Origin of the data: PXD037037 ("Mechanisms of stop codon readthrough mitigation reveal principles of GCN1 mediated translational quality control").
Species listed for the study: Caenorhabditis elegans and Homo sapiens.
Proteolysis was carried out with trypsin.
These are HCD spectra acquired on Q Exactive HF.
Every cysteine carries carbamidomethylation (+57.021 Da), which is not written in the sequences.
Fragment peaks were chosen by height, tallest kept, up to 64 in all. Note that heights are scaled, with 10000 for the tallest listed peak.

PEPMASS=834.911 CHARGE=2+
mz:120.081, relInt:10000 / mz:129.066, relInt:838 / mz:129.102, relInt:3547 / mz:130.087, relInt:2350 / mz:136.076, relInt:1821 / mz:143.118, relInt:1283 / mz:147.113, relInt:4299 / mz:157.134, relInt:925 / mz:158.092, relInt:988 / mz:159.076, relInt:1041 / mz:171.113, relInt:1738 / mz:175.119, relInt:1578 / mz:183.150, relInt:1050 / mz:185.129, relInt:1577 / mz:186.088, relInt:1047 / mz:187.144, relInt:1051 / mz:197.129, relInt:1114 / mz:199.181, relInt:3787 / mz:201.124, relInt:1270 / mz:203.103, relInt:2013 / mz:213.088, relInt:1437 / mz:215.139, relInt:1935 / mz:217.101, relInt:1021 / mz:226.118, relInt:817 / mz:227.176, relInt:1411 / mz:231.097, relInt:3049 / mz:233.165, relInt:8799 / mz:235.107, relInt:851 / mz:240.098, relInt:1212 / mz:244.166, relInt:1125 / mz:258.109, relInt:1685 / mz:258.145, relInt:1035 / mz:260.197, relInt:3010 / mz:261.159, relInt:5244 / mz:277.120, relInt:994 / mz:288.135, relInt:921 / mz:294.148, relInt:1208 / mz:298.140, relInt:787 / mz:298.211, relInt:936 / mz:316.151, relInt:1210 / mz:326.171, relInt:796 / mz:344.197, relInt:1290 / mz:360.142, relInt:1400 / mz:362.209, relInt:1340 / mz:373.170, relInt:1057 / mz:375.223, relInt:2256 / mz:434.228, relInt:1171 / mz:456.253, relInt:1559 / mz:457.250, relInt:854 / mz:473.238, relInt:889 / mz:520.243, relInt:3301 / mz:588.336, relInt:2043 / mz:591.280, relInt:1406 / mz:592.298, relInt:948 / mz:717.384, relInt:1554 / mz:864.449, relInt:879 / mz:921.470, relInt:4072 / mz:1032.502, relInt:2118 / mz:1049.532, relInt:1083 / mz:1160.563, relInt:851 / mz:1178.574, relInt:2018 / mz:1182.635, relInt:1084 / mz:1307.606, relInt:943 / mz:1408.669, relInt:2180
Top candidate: FLTEEQGFENVDLK
P(correct): 99%
Elemental formula: C75H113N17O26; Matched intensity: 66%; Cleavages seen: 11 of 13; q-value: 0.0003; Source protein: Phosphoinositide phospholipase C (plc-4, Q21754); Protein's organism: Caenorhabditis elegans; Measured neutral mass: 1667.807 Da
Explained peaks:
mz:120.081, relInt:10000, ann:imm F / mz:129.066, relInt:838, ann:? / mz:129.102, relInt:3547, ann:y1-H2O / mz:130.087, relInt:2350, ann:y1-NH3 / mz:136.076, relInt:1821, ann:? / mz:143.118, relInt:1283, ann:? / mz:147.113, relInt:4299, ann:y1 / mz:157.134, relInt:925, ann:? / mz:158.092, relInt:988, ann:internal QG-CO / mz:159.076, relInt:1041, ann:? / mz:171.113, relInt:1738, ann:? / mz:175.119, relInt:1578, ann:? / mz:183.150, relInt:1050, ann:? / mz:185.129, relInt:1577, ann:? / mz:186.088, relInt:1047, ann:internal QG / mz:187.144, relInt:1051, ann:internal LT-CO / mz:197.129, relInt:1114, ann:internal LT-H2O / mz:199.181, relInt:3787, ann:? / mz:201.124, relInt:1270, ann:? / mz:203.103, relInt:2013, ann:internal TE-CO / mz:213.088, relInt:1437, ann:internal TE-H2O / mz:215.139, relInt:1935, ann:internal LT / mz:217.101, relInt:1021, ann:? / mz:226.118, relInt:817, ann:? / mz:227.176, relInt:1411, ann:? / mz:231.097, relInt:3049, ann:internal TE / mz:233.165, relInt:8799, ann:a2 / mz:235.107, relInt:851, ann:? / mz:240.098, relInt:1212, ann:internal EQ-H2O / mz:244.166, relInt:1125, ann:? / mz:258.109, relInt:1685, ann:internal EQ / mz:258.145, relInt:1035, ann:? / mz:260.197, relInt:3010, ann:y2 / mz:261.159, relInt:5244, ann:b2 / mz:277.120, relInt:994, ann:internal FE / mz:288.135, relInt:921, ann:? / mz:294.148, relInt:1208, ann:? / mz:298.140, relInt:787, ann:? / mz:298.211, relInt:936, ann:? / mz:316.151, relInt:1210, ann:? / mz:326.171, relInt:796, ann:? / mz:344.197, relInt:1290, ann:b3-H2O / mz:360.142, relInt:1400, ann:internal TEE / mz:362.209, relInt:1340, ann:b3 / mz:373.170, relInt:1057, ann:? / mz:375.223, relInt:2256, ann:y3 / mz:434.228, relInt:1171, ann:? / mz:456.253, relInt:1559, ann:? / mz:457.250, relInt:854, ann:? / mz:473.238, relInt:889, ann:b4-H2O / mz:520.243, relInt:3301, ann:? / mz:588.336, relInt:2043, ann:y5 / mz:591.280, relInt:1406, ann:? / mz:592.298, relInt:948, ann:? / mz:717.384, relInt:1554, ann:y6 / mz:864.449, relInt:879, ann:y7 / mz:921.470, relInt:4072, ann:y8 / mz:1032.502, relInt:2118, ann:y9-NH3 / mz:1049.532, relInt:1083, ann:y9 / mz:1160.563, relInt:851, ann:y10-H2O / mz:1178.574, relInt:2018, ann:y10 / mz:1182.635, relInt:1084, ann:? / mz:1307.606, relInt:943, ann:y11 / mz:1408.669, relInt:2180, ann:y12